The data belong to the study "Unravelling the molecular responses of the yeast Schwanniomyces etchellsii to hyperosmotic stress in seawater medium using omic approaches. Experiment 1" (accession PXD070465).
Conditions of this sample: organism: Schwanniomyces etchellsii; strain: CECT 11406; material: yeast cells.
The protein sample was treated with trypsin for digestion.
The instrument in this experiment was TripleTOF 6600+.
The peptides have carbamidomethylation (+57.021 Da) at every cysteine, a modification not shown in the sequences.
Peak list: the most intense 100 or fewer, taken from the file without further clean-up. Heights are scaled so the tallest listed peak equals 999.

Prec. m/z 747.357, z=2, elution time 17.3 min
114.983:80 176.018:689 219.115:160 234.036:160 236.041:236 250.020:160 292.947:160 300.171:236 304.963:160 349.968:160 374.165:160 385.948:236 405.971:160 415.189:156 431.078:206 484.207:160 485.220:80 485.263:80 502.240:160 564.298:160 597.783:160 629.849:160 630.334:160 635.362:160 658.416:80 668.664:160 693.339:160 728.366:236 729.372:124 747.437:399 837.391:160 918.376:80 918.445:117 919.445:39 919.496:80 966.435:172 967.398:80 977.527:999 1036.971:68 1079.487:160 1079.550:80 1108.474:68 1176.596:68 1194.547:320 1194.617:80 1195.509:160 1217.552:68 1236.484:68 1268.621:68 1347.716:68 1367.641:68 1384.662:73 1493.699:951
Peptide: LWDLESGECTKR (very high, 99%)
Monoisotopic mass: 1492.6980 Da
Backbone bonds with an ion: 5 of 11
Neutral mass: 1492.699 Da
Residues whose order the peaks leave open: L1-W2, D3-L4, S6-G7, C9-R12
Peak annotations:
| m/z | ion |
|---|---|
| 300.171 | b2 |
| 564.298 | y4 |
| 597.783 | y10++ |
| 693.339 | y5 |
| 837.391 | y7 |
| 966.435 | y8 |
| 1194.547 | y10 |